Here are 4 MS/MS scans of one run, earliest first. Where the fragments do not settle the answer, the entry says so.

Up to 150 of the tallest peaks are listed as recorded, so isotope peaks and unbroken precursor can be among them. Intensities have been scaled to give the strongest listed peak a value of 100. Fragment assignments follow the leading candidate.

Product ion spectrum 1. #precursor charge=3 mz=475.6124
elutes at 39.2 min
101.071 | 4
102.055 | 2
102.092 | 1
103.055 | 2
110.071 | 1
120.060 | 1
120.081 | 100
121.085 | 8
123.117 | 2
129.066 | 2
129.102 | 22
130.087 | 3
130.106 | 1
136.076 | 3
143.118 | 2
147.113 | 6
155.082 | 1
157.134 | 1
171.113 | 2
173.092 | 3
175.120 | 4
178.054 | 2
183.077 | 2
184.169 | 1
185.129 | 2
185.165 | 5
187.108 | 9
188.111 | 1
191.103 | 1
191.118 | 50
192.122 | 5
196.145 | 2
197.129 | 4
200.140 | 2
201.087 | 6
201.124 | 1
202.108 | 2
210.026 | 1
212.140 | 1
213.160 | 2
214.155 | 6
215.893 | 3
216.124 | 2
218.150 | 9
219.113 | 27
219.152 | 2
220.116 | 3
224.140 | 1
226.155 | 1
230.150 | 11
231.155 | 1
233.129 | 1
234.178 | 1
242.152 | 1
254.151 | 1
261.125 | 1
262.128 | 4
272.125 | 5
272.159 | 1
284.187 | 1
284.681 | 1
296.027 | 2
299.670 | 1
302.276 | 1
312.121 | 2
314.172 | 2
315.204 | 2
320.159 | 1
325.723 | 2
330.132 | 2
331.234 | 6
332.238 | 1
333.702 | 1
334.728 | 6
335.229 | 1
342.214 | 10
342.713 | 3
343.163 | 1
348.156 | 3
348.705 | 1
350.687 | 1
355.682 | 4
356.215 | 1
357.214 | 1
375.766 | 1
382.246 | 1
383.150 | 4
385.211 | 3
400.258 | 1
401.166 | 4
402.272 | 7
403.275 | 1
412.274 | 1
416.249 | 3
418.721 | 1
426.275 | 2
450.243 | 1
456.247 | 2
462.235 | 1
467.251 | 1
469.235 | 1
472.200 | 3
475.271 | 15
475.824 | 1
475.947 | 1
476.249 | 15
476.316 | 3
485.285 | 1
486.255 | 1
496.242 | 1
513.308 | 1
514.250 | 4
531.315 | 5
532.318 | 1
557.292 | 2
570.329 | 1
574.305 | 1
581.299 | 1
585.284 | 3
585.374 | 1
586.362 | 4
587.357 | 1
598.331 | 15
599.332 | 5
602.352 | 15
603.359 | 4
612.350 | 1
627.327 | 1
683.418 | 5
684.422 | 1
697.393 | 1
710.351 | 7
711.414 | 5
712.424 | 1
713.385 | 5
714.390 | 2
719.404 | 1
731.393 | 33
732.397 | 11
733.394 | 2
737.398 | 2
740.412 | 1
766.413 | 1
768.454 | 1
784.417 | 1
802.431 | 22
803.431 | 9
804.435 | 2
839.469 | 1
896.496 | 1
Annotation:
* 101.071 = imm. Q
* 185.165 = a2
* 187.108 = y2
* 188.111 = y2 13C
* 213.160 = b2
* 284.681 = y6-H2O^2
* 299.670 = b5^2
* 315.204 = y3
* 348.705 = y7-H2O^2
* 356.215 = b6^2
* 416.249 = y4
* 581.299 = b5-NH3
* 586.362 = y6
* 598.331 = b5
* 599.332 = b5 13C
* 683.418 = a6
* 684.422 = a6 13C
* 697.393 = y7-NH3
* 711.414 = b6
* 839.469 = b7
* 896.496 = b8
First choice: VLRDNIQGITKPA, highly likely, 90%
Molecular formula: C62H109N19O19
Cleavage: one end was not made by the enzyme

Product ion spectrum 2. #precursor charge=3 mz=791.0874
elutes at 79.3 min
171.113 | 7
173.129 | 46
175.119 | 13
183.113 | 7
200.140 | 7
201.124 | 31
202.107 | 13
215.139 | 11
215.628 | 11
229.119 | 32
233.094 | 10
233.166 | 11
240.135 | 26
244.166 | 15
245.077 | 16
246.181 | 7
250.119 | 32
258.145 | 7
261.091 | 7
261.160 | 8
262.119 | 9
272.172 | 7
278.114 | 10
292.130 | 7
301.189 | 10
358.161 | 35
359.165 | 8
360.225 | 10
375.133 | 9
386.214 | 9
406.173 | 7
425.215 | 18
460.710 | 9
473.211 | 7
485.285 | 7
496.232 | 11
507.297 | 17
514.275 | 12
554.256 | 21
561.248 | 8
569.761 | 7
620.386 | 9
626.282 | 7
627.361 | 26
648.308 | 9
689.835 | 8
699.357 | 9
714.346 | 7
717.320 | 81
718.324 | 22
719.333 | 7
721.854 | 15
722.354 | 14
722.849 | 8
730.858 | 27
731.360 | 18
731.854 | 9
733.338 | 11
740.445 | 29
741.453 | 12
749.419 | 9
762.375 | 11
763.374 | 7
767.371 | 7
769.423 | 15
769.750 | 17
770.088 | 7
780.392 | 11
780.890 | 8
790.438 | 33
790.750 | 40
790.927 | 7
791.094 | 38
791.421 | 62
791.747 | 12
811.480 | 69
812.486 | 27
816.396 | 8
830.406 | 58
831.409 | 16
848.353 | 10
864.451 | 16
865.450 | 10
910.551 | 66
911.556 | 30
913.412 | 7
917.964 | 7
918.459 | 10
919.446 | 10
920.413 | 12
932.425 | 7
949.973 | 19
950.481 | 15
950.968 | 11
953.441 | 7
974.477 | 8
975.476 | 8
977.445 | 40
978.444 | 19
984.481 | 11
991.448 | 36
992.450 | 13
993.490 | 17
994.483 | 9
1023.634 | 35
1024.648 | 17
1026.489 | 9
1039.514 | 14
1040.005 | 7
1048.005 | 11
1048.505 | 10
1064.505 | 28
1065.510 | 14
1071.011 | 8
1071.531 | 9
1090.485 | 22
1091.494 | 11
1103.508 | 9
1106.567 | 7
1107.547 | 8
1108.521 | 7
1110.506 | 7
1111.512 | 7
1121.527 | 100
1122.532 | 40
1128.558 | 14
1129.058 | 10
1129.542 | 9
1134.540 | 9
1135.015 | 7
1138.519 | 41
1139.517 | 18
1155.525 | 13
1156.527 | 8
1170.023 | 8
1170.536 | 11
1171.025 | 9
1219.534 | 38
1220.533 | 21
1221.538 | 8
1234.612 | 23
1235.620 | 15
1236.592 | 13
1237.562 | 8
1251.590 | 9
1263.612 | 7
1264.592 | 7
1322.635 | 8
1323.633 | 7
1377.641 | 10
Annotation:
* 175.119 = y1
* 272.172 = y2
* 358.161 = b7-H2O^2
* 386.214 = y3
* 514.275 = y4
* 561.248 = b5
* 627.361 = y5
* 721.854 = b13-H2O^2
* 722.354 = b13-H2O^2 13C
* 730.858 = b13^2
* 731.360 = b13^2 13C
* 733.338 = b7
* 740.445 = y6
* 741.453 = y6 13C
* 769.423 = precursor-CH4SO^3
* 780.392 = b14^2
* 780.890 = b14^2 13C
* 790.750 = precursor^3
* 811.480 = y7
* 812.486 = y7 13C
* 848.353 = b8
* 910.551 = y8
* 911.556 = y8 13C
* 1023.634 = y9
* 1026.489 = b10-CH4SO
* 1090.485 = b10
* 1091.494 = b10 13C
* 1155.525 = b11-CH4SO
* 1156.527 = b11-CH4SO 13C
* 1219.534 = b11
* 1220.533 = b11 13C
* 1221.538 = b11 13C2
First choice: RAGEM(+15.99)TADEIEKLVAIIQNPR picked at isotope +1, almost certain, 99%
Molecular formula: C100H172N30O34S

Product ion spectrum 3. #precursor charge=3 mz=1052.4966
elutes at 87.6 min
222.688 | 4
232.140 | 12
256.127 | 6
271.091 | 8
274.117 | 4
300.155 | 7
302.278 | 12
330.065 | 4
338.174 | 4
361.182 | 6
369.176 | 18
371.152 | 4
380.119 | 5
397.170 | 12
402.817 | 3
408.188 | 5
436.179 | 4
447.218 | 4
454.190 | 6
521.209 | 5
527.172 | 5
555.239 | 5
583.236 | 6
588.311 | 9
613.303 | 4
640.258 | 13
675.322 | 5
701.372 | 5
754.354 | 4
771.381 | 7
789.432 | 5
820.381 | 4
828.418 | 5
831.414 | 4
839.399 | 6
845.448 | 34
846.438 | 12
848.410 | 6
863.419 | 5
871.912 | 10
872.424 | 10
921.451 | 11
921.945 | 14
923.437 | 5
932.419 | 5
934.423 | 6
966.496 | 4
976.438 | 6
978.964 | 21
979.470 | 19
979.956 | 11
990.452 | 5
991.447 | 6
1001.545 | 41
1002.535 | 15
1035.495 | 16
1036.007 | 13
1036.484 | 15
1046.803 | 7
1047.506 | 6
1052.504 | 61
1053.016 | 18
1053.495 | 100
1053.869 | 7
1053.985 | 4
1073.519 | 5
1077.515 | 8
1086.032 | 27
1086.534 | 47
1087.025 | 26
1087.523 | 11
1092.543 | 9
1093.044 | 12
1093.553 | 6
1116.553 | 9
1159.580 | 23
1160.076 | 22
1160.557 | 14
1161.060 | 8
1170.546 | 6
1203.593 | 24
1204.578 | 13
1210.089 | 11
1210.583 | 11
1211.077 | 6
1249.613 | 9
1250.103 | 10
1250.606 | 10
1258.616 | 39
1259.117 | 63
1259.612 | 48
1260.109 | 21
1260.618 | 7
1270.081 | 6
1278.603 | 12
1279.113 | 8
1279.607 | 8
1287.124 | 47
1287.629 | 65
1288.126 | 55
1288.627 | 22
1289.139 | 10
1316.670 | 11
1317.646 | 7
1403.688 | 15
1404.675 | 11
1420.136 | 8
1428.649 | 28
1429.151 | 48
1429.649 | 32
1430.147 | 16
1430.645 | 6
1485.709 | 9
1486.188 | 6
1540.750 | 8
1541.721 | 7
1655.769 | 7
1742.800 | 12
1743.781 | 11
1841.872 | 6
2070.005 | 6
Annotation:
* 232.140 = y2
* 256.127 = internal-GPT
* 300.155 = b3
* 361.182 = y3
* 369.176 = a4
* 397.170 = b4
* 436.179 = b5-H2O
* 454.190 = b5
* 555.239 = a6
* 583.236 = b6
* 588.311 = y5
* 640.258 = b7
* 828.418 = y16^2
* 845.448 = y8
* 863.419 = y17-NH3^2
* 871.912 = y17^2
* 921.451 = y18^2
* 921.945 = y18^2 13C
* 978.964 = y19^2
* 979.470 = y19^2 13C
* 1001.545 = y10
* 1035.495 = y20^2
* 1046.803 = precursor-NH3^3
* 1077.515 = y21-NH3^2
* 1086.032 = y21^2
* 1086.534 = y21^2 13C
* 1116.553 = y11
* 1159.580 = y22^2
* 1160.076 = y22^2 13C
* 1203.593 = y12
* 1210.089 = y23^2
* 1210.583 = y23^2 13C
* 1211.077 = y23^2 13C2
* 1249.613 = y24-H2O^2
* 1258.616 = y24^2
* 1259.117 = y24^2 13C
* 1259.612 = y24^2 13C2
* 1260.109 = y24^2 13C3
* 1278.603 = y25-NH3^2
* 1279.113 = y25-NH3^2 13C
* 1279.607 = y25-NH3^2 13C2
* 1287.124 = y25^2
* 1287.629 = y25^2 13C
* 1288.126 = y25^2 13C2
* 1288.627 = y25^2 13C3
* 1316.670 = y13
* 1403.688 = y14
* 1420.136 = y28-NH3^2
* 1428.649 = y28^2
* 1429.151 = y28^2 13C
* 1429.649 = y28^2 13C2
* 1430.147 = y28^2 13C3
* 1540.750 = y15
* 1655.769 = y16
* 1742.800 = y17
* 1841.872 = y18
* 2070.005 = y20
First choice: DALN(-17.03)GEGPTFTIDVSDHSLSDGVGSLNLEGR, more likely than not, 75%; or something unlisted, less likely, 25%

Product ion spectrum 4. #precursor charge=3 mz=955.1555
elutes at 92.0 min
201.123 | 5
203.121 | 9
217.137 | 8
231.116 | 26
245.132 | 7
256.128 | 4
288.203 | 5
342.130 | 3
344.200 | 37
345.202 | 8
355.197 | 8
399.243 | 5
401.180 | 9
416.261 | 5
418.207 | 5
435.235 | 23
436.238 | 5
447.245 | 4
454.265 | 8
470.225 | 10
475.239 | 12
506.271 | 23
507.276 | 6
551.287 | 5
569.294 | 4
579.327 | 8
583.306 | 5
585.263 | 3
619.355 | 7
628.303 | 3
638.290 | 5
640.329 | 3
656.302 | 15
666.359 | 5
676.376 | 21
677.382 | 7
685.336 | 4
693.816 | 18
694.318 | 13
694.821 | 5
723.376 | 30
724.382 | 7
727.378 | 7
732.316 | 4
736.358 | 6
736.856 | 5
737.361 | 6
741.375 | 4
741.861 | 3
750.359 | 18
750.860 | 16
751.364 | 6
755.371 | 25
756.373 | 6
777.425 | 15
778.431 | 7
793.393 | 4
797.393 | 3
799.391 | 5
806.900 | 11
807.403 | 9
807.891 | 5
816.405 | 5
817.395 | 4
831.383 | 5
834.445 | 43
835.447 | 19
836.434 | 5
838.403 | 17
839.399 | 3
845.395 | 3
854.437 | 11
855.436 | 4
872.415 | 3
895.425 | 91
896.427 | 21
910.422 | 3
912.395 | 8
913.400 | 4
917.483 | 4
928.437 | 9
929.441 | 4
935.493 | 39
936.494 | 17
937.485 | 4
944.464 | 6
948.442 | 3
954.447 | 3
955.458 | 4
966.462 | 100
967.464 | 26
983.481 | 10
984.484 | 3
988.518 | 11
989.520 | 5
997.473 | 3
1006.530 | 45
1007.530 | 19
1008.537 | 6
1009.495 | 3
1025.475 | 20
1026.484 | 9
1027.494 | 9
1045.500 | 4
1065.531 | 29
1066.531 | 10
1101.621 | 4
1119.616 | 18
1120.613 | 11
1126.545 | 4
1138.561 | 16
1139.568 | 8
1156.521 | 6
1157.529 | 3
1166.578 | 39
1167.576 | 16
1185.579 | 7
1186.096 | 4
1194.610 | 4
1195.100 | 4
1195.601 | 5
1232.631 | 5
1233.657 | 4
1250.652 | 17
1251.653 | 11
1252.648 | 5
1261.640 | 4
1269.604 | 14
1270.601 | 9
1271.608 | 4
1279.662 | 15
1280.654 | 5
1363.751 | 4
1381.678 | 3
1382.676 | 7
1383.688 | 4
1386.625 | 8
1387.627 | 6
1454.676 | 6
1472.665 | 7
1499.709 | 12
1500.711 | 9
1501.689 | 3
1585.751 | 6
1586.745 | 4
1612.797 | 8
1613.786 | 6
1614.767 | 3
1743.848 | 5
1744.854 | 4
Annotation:
* 203.121 = a2
* 231.116 = b2
* 342.130 = internal-PED
* 344.200 = b3
* 345.202 = b3 13C
* 355.197 = internal-KPE
* 418.207 = y3-NH3
* 435.235 = y3
* 436.238 = y3 13C
* 447.245 = a4
* 470.225 = internal-PEDK
* 475.239 = b4
* 506.271 = y4
* 507.276 = y4 13C
* 619.355 = y5
* 676.376 = y6
* 677.382 = y6 13C
* 693.816 = b12^2
* 694.318 = b12^2 13C
* 694.821 = b12^2 13C2
* 750.359 = b13^2
* 750.860 = b13^2 13C
* 751.364 = b13^2 13C2
* 777.425 = y7
* 778.431 = y7 13C
* 806.900 = b14^2
* 807.403 = b14^2 13C
* 834.445 = y8
* 835.447 = y8 13C
* 872.415 = b15^2
* 917.483 = y9-H2O
* 935.493 = y9
* 936.494 = y9 13C
* 944.464 = b8
* 988.518 = y10-H2O
* 989.520 = y10-H2O 13C
* 1006.530 = y10
* 1007.530 = y10 13C
* 1008.537 = y10 13C2
* 1119.616 = y11
* 1120.613 = y11 13C
* 1186.096 = y22-NH3^2
* 1194.610 = y22^2
* 1250.652 = y12
* 1251.653 = y12 13C
* 1252.648 = y12 13C2
* 1386.625 = b12
* 1387.627 = b12 13C
* 1499.709 = b13
* 1500.711 = b13 13C
* 1612.797 = b14
* 1743.848 = b15
* 1744.854 = b15 13C
First choice: VMLMPEDKPETDLIMIATGTGIAPYR picked at isotope +1, almost certain, 99%
Molecular formula: C126H208N30O39S3

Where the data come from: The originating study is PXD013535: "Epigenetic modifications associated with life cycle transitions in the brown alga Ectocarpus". The biological material was derived from Ectocarpus siliculosus. Sample conditions: strain: Ec32; material: histones from isolated nuclei; extract: acid-extracted histones, SDS-PAGE gel band, protease digest. The proteins had been digested by trypsin. Precursors were fragmented using HCD; instrument: Q Exactive HF-X.